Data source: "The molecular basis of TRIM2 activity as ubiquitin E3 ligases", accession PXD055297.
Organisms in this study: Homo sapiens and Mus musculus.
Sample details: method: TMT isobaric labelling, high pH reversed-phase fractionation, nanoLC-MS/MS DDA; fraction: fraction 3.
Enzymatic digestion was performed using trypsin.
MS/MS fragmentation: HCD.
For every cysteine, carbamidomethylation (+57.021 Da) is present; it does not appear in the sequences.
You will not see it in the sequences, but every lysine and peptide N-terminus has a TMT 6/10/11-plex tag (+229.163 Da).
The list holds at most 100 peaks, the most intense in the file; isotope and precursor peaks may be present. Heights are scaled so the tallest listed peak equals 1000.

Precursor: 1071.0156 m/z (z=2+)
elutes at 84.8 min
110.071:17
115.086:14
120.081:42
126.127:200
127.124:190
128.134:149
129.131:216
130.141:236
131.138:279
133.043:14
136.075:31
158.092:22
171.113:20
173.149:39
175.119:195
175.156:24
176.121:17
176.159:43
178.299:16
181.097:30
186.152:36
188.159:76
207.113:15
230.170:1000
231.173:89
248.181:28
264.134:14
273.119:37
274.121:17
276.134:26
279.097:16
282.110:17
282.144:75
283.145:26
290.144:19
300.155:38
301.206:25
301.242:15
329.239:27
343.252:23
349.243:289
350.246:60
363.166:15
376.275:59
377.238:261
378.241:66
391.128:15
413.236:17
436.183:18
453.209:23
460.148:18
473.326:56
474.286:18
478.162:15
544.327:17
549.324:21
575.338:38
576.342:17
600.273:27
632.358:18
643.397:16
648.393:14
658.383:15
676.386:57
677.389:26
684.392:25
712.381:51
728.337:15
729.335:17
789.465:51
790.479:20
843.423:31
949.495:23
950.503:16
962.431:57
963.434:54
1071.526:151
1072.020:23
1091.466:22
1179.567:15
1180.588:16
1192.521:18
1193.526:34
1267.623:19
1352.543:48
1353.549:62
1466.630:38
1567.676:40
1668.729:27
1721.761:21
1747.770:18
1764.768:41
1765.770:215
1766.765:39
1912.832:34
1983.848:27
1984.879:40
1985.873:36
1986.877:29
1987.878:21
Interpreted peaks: y1 +R at 175.119 | y2 +D at 290.144 | y3 +Y at 453.209 | y4 +F at 600.273 | y5 +Q at 728.337 | y7 +SF at 962.431 | y8 +E at 1091.466 | y9 +T at 1192.521 | y10 +C at 1352.543 | y14 at 1764.768 | b1 +F at 377.238 | b2 +P at 474.286 | b3 +T at 575.338 | b4 +T at 676.386 | b5 +I at 789.465 | b6 +C at 949.495 | b8 +TE at 1179.567 | y1-NH3 at 158.092 | y2-NH3 at 273.119 | y3-NH3 at 436.183 | y14-NH3 at 1747.770 | b4-H2O at 658.383 | a1 at 349.243 | a4 at 648.393 | int(PTT-H2O) at 282.144 | int(PTT) at 300.155 | int(SFQ) at 363.166 | int(CTE) at 391.128 | int(PTTI) at 413.236 | immonium F at 120.081 | immonium C(cam) at 133.043 | immonium Y at 136.075 | intact tag at 230.170 | tag reporter at 126.127 | tag reporter at 127.124 | tag reporter at 128.134 | tag reporter at 129.131 | tag reporter at 130.141 | tag reporter at 131.138 | y1 M+1 at 176.121 | intact tag M+1 at 231.173 | int(PTT-H2O) M+1 at 283.145 | a1 M+1 at 350.246 | b1 M+1 at 378.241 | b3 M+1 at 576.342 | b4 M+1 at 677.389 | b6 M+1 at 950.503 | y7 M+1 at 963.434 | y10 M+1 at 1353.549
Suggested sequence: FPTTICTESFQFYDR
Conf.: very strong
PTMs: only the fixed ones; Chemical formula: C95[13C]4H142N21[15N]O29S; Calculated monoisotopic mass: 2140.0138 Da; Matched intensity: 71%; Bond coverage: 13 of 14; From protein: General transcription factor 3C polypeptide 1 (Gtf3c1, Q8K284); Organism: Mus musculus